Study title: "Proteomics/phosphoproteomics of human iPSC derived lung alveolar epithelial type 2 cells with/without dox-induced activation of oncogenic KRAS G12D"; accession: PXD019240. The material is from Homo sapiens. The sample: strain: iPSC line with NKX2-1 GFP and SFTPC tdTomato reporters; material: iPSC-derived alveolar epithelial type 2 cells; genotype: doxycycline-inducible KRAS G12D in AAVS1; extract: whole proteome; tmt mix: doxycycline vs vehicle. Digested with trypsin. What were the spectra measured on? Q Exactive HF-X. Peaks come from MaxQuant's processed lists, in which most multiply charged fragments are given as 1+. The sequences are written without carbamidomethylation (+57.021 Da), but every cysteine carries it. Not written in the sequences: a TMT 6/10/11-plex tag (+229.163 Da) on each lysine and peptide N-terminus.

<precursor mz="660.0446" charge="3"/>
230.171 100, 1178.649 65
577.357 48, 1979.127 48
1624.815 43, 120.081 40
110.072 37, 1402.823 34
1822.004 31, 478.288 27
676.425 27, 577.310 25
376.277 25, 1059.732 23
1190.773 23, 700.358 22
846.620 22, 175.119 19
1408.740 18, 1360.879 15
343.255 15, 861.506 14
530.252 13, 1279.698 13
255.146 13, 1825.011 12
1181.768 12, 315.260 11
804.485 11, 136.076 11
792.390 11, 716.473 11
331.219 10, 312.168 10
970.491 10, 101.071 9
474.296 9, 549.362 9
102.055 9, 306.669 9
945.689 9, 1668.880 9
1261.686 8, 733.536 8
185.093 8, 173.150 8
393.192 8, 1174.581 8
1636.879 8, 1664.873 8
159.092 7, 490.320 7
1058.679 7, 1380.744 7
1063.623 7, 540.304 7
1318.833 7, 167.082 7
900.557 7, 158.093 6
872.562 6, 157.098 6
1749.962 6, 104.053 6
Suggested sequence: IMLKNVEDFTGPR 90%
Modifications: only the fixed ones; Formula: C83[13C]8H150N20[15N]2O24S; Calculated mass: 1977.1123 Da; Precursor error: -0.2 ppm; Share of listed intensity explained: 25%; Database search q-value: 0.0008; Protein match: Signal peptidase complex subunit 3 (SPCS3, P61009); Position in protein: 46-58; Measured neutral mass: 1977.112 Da; Order taken from the database: L3-N5, V6-D8, F9-P12
Annotated peaks: {"y_1": 175.119, "y_5": 577.310, "b_1": 343.255, "b_2": 474.296, "b_5": 1058.679, "y_1-NH3": 158.093, "y_2-NH3": 255.146, "y_3-NH3": 312.168, "a_1": 315.260, "immonium E": 102.055, "immonium M": 104.053, "immonium F": 120.081, "whole tag": 230.171}